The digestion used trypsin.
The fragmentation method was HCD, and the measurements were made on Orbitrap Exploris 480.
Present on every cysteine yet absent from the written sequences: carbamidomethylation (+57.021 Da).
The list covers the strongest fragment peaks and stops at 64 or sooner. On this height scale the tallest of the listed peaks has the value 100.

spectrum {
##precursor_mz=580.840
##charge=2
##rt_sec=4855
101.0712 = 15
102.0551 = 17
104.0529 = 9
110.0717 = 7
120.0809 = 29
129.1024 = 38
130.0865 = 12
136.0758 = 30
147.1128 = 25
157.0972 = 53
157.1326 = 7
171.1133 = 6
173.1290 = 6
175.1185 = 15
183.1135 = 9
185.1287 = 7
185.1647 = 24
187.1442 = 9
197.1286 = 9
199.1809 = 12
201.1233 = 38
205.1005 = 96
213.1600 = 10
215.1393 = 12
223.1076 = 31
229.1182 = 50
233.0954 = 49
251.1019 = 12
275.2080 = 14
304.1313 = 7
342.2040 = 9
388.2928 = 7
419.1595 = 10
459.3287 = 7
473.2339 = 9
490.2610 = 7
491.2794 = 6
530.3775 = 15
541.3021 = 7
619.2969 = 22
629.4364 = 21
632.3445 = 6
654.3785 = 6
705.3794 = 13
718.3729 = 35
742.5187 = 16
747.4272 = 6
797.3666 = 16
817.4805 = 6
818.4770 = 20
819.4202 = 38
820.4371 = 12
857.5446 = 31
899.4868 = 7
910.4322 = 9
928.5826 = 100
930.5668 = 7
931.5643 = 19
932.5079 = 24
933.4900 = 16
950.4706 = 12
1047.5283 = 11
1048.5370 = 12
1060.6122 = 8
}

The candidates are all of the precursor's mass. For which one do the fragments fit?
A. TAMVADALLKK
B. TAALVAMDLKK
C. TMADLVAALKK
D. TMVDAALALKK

Choice C (TMADLVAALKK). The counts of b and y ions that match are 5 for A, 3 for B, 11 for C and 6 for D.

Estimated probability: 0.99
Ion assignments: Imm-M = 104.0529; y1-H2O = 129.1024; y1-NH3 = 130.0865; y1 = 147.1128; a2 = 205.1005; b2 = 233.0954; y2 = 275.2080; b3 = 304.1313; y3 = 388.2928; b4 = 419.1595; y4 = 459.3287; y6 = 629.4364; y7 = 742.5187; y8 = 857.5446; y9 = 928.5826
Likely interfering peptide: LDLTVEDTVR/2 at m/z 580.81, with y1 = 175.1185; b2 = 229.1182; b3 = 342.2040; y4 = 490.2610; y6 = 718.3729; y7 = 819.4202; y8 = 932.5079; y9 = 1047.5283